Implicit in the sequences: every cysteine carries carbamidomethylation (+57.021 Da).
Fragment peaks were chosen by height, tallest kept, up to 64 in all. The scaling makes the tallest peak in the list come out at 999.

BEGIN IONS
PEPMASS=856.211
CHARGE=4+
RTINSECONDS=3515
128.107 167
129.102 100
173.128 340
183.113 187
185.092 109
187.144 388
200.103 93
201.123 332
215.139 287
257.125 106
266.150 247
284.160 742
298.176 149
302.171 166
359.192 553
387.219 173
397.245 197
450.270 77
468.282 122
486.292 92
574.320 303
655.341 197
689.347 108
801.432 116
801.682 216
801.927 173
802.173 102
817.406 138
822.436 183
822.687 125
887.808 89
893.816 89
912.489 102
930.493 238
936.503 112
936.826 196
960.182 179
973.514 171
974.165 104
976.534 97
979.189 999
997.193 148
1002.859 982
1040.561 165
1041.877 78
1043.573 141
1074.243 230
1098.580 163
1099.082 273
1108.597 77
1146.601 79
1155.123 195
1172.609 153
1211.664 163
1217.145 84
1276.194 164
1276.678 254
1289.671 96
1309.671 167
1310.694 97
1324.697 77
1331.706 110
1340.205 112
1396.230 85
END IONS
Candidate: VTTLAGAQQELLNMKLWTIHELLQDSKPDK via the M+1 peak (0.90)
Chemical formula: C152H250N40O47S; Calculated mass: 3419.8123 Da; Backbone bonds with an ion: 19 of 29; Protein match: Coiled-coil domain-containing protein 107 (CCDC107, Q8WV48); Residues: 138-167; Species: Homo sapiens; Order taken from the database: V1-T2, N13-I19, S26-K27, P28-K30
Fragment matches: 129.102 y1-H2O, 173.128 a2, 183.113 b2-H2O, 187.144 internal-TL-CO, 200.103 internal-AQ, 201.123 b2, 215.139 internal-TL, 257.125 internal-QQ, 284.160 b3-H2O, 302.171 b3, 359.192 y3, 397.245 b4-H2O, 468.282 b5-H2O, 486.292 b5, 574.320 y5, 655.341 y11^2, 689.347 y6, 817.406 y7, 893.816 y22^3, 912.489 y8-H2O, 930.493 y8, 936.503 y23^3, 960.182 y24^3, 979.189 y25^3, 1002.859 y26^3, 1040.561 y27^3, 1043.573 y9, 1074.243 y28^3, 1098.580 y18^2, 1099.082 y18^2 iso1, 1146.601 y19-NH3^2, 1155.123 y19^2, 1172.609 y10, 1211.664 y20^2, 1276.194 y21^2, 1309.671 y11, 1331.706 y22-NH3^2, 1340.205 y22^2

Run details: The sample was sourced from Homo sapiens. The digestion used trypsin. The technique used to fragment the peptides was HCD.